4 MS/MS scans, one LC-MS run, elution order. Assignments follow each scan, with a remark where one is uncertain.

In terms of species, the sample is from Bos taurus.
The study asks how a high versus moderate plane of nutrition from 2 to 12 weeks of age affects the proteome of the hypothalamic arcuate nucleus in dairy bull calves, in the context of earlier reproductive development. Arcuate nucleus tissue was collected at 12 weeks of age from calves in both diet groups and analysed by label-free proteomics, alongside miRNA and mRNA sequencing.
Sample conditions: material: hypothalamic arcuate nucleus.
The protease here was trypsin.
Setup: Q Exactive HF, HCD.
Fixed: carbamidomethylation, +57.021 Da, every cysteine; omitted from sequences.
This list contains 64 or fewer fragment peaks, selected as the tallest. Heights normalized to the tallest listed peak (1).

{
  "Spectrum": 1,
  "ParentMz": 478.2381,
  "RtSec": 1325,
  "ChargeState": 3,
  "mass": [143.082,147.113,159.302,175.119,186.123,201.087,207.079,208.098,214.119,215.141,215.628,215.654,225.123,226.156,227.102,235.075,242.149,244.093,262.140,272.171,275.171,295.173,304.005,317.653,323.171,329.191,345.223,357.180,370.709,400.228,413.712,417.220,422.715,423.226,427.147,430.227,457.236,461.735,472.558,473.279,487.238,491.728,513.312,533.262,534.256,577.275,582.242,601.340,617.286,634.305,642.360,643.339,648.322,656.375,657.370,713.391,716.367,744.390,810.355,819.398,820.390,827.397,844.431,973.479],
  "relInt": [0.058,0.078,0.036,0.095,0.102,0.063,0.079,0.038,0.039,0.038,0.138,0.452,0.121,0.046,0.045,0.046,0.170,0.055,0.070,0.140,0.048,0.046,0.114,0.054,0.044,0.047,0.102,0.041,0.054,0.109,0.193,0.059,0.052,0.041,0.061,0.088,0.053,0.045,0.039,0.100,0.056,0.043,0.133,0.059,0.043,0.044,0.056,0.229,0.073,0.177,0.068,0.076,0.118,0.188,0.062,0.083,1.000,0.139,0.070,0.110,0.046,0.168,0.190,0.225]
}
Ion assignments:
  147.113 y_1
  275.171 y_2
  533.262 y_4
  634.305 y_5
  317.653 y_5++
  973.479 y_8
  487.238 y_8++
  643.339 y_11++
  235.075 b_2
  617.286 y_5-NH3
  207.079 a_2
  472.558 precursor-NH3+++
Proposed sequence: M[Oxidation]SPKPELTEEQK (90%)

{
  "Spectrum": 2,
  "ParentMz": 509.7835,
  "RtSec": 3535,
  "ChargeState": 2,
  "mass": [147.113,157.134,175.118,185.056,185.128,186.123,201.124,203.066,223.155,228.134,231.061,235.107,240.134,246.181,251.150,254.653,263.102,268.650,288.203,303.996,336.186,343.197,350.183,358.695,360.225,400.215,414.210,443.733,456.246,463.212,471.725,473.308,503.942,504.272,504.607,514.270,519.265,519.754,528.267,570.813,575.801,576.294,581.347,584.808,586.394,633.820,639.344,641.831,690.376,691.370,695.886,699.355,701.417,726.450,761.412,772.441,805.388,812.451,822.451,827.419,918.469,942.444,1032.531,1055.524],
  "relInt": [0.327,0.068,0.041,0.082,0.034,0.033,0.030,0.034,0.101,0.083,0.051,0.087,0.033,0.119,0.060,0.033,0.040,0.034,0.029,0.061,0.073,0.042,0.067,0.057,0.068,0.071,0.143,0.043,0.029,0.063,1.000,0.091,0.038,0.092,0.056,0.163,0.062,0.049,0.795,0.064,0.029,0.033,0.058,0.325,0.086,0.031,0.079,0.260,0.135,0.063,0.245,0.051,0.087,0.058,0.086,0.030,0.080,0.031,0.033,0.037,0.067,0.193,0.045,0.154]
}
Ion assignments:
  175.118 y_1
  288.203 y_2
  690.376 y_6
  761.412 y_7
  240.134 b_3-H2O
Proposed sequence: GSLASLDSLR (50%)
Likely also present: HLREYQDLLNVK [z=3] - y_1 147.113, y_2 246.181, b_2 251.150, y_3 360.225, y_4 473.308, y_5 586.394, b_5 699.355, y_6 701.417, b_6 827.419, b_7 942.444, b_8 1055.524

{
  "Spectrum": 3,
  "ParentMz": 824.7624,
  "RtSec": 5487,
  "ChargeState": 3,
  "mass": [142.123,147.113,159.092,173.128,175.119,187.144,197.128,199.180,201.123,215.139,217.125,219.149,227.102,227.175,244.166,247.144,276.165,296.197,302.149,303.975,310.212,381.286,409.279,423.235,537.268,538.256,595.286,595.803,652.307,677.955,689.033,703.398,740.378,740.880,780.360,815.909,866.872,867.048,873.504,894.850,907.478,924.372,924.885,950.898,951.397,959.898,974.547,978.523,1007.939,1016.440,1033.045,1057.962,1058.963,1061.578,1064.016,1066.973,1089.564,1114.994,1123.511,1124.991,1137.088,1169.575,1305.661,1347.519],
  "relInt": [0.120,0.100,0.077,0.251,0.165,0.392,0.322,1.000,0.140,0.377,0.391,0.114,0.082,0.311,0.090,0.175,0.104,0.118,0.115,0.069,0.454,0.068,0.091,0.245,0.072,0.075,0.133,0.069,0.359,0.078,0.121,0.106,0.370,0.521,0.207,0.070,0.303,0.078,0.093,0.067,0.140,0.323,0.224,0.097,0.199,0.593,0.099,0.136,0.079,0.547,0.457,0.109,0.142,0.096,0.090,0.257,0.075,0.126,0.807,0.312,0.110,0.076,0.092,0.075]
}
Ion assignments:
  147.113 y_1
  703.398 y_6
  873.504 y_8
  974.547 y_9
  1061.578 y_10
  201.123 b_2
  173.128 a_2
Proposed sequence: TVEEVLGHFGVNESTGLSLEQVK (55%)

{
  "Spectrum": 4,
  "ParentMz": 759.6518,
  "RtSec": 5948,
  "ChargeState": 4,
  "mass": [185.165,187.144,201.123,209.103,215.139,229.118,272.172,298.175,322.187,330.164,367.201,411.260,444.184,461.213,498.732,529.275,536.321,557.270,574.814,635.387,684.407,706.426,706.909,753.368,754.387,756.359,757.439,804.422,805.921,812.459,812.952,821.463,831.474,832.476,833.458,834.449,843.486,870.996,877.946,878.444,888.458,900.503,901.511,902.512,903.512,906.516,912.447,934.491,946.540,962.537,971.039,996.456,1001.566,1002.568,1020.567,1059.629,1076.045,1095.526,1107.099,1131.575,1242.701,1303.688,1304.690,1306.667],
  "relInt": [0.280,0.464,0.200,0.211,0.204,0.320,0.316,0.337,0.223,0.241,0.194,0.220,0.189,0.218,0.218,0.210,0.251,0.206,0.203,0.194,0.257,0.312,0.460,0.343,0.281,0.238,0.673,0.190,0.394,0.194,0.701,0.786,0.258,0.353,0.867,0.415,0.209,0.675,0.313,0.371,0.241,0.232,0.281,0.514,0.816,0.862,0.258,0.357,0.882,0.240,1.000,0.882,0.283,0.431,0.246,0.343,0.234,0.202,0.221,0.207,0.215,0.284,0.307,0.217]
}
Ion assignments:
  901.511 y_7
  1242.701 y_10
  706.909 y_12++
  757.439 y_13++
  821.463 y_14++
  870.996 y_15++
  906.516 y_16++
  971.039 y_17++
  1020.567 y_18++
  209.103 b_2
  322.187 b_3
  536.321 b_5
  753.368 b_7
  996.456 b_10
  498.732 b_10++
  1095.526 b_11
  812.459 y_14-H2O++
  812.952 y_14-NH3++
Proposed sequence: AHITLGCAGDVEAVQTGIDLLEIVRQEK (90%)
Likely also present: TIDWVAFGEIIPR [z=2] - b_2 215.139, y_2 272.172, b_3 330.164, y_6 684.407, y_7 831.474, y_8 902.512